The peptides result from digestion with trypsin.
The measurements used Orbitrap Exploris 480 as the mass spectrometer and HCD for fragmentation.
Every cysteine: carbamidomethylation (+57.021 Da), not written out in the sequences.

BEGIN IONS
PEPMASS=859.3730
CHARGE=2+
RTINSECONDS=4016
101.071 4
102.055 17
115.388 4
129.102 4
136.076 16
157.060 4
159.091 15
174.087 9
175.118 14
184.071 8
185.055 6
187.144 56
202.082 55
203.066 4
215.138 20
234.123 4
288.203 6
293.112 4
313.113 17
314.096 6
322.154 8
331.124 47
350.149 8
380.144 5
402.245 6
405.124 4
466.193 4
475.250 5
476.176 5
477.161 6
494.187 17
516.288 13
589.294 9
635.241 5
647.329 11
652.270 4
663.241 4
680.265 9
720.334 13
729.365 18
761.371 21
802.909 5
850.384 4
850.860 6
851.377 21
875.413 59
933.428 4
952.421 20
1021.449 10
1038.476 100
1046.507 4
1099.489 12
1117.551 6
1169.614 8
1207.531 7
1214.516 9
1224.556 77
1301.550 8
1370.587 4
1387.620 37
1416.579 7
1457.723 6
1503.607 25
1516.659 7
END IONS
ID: TLSDSDFTMMNAQEK
Chance of being right: 99%
Not ruled out: none close
Calculated mass: 1716.7335 Da
Matched intensity: 25%
Cleavages seen: 10 of 14
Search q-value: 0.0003
Peak labels:
101.071	imm Q
102.055	imm E
129.102	y1-H2O
187.144	a2
215.138	b2
405.124	int SDSD
475.250	y4
589.294	y5
720.334	y6
850.860	parent-NH3++
851.377	y7
952.421	y8
1099.489	y9
1214.516	y10
1301.550	y11
1416.579	y12
1503.607	y13
Another precursor seems to contribute: NSEYWYNNMNNIR (2+, m/z 859.37): y1 175.118, b2 202.082, y2 288.203, b3 331.124, y3 402.245, b4 494.187, y4 516.288, y5 647.329, b5 680.265, y6 761.371, y7 875.413, y8 1038.476, y9 1224.556, y10 1387.620, y11 1516.659